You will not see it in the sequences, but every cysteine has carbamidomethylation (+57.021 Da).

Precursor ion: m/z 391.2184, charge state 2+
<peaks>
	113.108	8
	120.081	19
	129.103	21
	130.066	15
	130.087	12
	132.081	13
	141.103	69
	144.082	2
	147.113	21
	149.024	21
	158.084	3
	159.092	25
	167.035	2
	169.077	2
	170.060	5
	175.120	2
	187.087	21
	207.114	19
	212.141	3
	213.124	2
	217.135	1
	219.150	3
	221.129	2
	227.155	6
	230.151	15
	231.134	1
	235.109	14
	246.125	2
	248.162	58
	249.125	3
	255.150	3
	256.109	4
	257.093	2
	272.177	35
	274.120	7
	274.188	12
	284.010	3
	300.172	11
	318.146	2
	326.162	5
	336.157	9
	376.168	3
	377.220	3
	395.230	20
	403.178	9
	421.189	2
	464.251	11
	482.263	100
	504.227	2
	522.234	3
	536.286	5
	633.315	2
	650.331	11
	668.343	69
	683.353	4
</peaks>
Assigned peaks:
Imm-F 120.081
y1-H2O 129.103
y1-NH3 130.087
y1 147.113
Imm-W 159.092
int SF-CO 207.114
int FT-CO 221.129
y2-H2O 230.151
y2-NH3 231.134
int SF 235.109
int WS-CO 246.125
y2 248.162
int FT 249.125
int WS-H2O 256.109
a2 272.177
int WS 274.120
b2 300.172
int SFT-H2O 318.146
y5-NH3++ 326.162
int SFT 336.157
y3-H2O 377.220
y3 395.230
int WSF-H2O 403.178
int WSF 421.189
y4-H2O 464.251
y4 482.263
int WSFT 522.234
y5-H2O 650.331
y5 668.343
Proposed sequence: LWSFTK - 0.99
Modified residues: none | Monoisotopic mass: 780.4170 Da | Error: +6.7 ppm | Intensity explained: 71% | From protein: Cytokine receptor-like factor 3 (CRLF3, Q8IUI8) | Taxon: Homo sapiens | Order not shown by the fragments: none

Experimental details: Sample: Homo sapiens. The peptides come from proteins digested with trypsin. Acquired with HCD fragmentation.